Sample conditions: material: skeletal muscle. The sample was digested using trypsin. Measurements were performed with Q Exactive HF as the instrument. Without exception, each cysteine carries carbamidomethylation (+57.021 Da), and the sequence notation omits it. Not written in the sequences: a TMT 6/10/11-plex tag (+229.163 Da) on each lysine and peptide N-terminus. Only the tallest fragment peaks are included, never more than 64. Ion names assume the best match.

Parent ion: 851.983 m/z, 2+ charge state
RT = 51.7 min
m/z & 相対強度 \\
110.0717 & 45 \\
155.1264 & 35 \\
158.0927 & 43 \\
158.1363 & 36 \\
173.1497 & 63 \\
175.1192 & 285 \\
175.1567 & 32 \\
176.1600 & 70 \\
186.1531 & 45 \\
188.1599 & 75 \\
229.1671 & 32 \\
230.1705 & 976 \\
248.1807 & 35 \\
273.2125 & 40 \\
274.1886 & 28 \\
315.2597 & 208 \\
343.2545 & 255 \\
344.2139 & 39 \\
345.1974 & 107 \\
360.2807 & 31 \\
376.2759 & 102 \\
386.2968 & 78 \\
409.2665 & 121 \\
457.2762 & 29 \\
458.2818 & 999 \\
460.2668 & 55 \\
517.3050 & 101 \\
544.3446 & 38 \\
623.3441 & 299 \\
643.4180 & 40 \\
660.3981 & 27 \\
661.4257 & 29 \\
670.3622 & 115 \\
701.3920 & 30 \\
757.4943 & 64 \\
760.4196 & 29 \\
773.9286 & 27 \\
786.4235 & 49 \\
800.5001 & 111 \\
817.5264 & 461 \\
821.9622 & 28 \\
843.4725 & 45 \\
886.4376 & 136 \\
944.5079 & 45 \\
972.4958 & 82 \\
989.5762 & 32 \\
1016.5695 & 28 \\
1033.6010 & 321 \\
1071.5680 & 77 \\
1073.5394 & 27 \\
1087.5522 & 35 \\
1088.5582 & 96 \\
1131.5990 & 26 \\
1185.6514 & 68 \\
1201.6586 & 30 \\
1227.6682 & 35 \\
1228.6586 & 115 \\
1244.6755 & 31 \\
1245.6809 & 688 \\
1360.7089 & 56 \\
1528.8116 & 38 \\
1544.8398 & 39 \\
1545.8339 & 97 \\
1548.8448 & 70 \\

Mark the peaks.
y1 +R 175.1192; y2 +V 274.1886; y3 +W 460.2668; y4 +K 817.5264; y6 +TD 1033.6010; y6^2 517.3050; y8 +PD 1245.6809; y8^2 623.3441; y9 +D 1360.7089; b1 +L 343.2545; b2 +D 458.2818; b4 +PD 670.3622; b6 +TD 886.4376; y1-NH3 158.0927; y4-NH3 800.5001; y6-NH3 1016.5695; y7-NH3 1131.5990; y8-H2O 1227.6682; y8-NH3 1228.6586; a1 315.2597; p-NH3^2 843.4725; internal KW 544.3446; internal KWV 643.4180; internal TDKW 760.4196; internal PDTDK 786.4235; internal PDTDKW 972.4958; tag ion 230.1705

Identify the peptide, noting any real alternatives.
LDPDTDKWVR
Estimated probability: 99%